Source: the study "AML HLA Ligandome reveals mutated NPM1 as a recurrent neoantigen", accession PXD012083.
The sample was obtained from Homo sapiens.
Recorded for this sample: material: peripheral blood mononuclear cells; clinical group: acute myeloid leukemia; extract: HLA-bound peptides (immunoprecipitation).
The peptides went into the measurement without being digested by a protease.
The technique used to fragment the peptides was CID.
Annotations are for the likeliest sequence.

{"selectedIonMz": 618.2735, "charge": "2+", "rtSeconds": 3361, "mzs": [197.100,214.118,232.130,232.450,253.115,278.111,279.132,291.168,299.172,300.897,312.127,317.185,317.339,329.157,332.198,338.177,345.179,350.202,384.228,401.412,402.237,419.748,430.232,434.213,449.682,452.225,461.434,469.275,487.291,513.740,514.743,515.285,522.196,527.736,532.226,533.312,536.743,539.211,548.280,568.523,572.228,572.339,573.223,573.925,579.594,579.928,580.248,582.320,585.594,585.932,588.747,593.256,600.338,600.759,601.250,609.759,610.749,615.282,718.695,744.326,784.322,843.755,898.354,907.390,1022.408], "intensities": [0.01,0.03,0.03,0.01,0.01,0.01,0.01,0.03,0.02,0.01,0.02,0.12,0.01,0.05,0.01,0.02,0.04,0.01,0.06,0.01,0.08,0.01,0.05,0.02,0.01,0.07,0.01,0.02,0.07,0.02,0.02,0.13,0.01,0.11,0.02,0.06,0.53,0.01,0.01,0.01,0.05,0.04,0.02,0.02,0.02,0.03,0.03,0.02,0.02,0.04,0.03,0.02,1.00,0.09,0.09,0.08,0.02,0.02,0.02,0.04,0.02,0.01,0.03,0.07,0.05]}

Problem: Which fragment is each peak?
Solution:
338.18,y2
452.23,y3
615.28,y4
744.33,y5
907.39,y6
1022.41,y7
329.16,b3
784.32,b6
898.35,b7
449.68,b7^2+
527.74,b8^2+
434.21,y3-H2O
197.10,b2-NH3
312.13,b3-NH3
609.76,prec-NH3^2+

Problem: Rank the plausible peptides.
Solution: GRDYEYNRY
Confidence: very strong, 99%

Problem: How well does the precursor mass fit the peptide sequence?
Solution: Calc. m/z 618.2756, error -3.4 ppm.